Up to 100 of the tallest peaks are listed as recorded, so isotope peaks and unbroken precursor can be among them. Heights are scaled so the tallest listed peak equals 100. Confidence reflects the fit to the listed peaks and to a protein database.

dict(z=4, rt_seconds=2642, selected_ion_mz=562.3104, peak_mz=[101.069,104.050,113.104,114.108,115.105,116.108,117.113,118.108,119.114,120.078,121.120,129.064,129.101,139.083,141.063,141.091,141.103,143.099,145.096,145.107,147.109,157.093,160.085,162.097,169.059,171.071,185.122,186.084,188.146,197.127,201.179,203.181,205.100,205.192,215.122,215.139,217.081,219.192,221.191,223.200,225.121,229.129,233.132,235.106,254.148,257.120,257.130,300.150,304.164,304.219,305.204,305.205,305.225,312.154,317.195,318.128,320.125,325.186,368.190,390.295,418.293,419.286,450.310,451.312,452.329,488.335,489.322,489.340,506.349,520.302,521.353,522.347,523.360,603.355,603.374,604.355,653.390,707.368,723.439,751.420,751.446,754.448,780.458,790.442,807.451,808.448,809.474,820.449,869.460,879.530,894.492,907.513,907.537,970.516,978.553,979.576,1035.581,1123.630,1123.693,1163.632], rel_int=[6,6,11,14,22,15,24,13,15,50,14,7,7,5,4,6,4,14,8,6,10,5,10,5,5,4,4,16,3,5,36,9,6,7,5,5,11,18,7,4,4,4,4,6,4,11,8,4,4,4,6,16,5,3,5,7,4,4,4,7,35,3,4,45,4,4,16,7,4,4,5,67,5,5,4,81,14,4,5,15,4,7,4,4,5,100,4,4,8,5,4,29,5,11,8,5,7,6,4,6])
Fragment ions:
451.312,y1+ +K(+304.21)
522.347,y2+ +A
653.390,y3+ +M
754.448,y4+ +T
869.460,y5+ +D
970.516,y6+ +T
418.293,b1+ +(+304.21)-L
489.340,b2+ +A
604.355,b3+ +D
751.420,b4+ +F
808.448,b5+ +G
907.513,b6+ +V
978.553,b7+ +A
1035.581,b8+ +G
1163.632,b9+ +Q
790.442,b5-H2O+
390.295,a1+
129.064,internal AG
197.127,internal LT-H2O
215.139,internal LT
217.081,internal TD
304.164,internal FGV
318.128,internal TDT
320.125,internal DFG
104.050,imm. M
113.104,reporter
114.108,reporter
115.105,reporter
116.108,reporter
117.113,reporter
118.108,reporter
119.114,reporter
121.120,reporter
Top hit: (+304.21)-LADFGVAGQLTDTMAK(+304.21)
Probability: 0.99
Mods: an iTRAQ 8-plex tag on the N-terminus and an iTRAQ 8-plex tag on K16
Elemental formula: C85[13C]14H164N24[15N]2O30S
Theoretical neutral mass: 2245.2238 Da
Explained intensity: 57%
Bonds covered: 15 of 15
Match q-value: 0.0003
Precursor neutral mass: 2245.212 Da
Stretches of unproven order: none

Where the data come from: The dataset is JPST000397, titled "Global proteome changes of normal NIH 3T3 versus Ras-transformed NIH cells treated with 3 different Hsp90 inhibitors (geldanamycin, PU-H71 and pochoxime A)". Sample from Mus musculus. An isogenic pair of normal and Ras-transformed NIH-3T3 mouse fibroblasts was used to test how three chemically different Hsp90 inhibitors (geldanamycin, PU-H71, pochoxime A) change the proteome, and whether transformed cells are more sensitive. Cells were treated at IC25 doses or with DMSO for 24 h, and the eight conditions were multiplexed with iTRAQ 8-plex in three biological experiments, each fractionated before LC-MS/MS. Sample details: material: cultured fibroblast cells; time: 24 h treatment; medium: DMEM with 10% fetal bovine serum; mixed in run: normal NIH-3T3 and Ras-transformed NIH-3T3 cells treated with vehicle (DMSO), geldanamycin, PU-H71 or pochoxime A. enzyme=trypsin. Instrument for these spectra: TripleTOF 5600.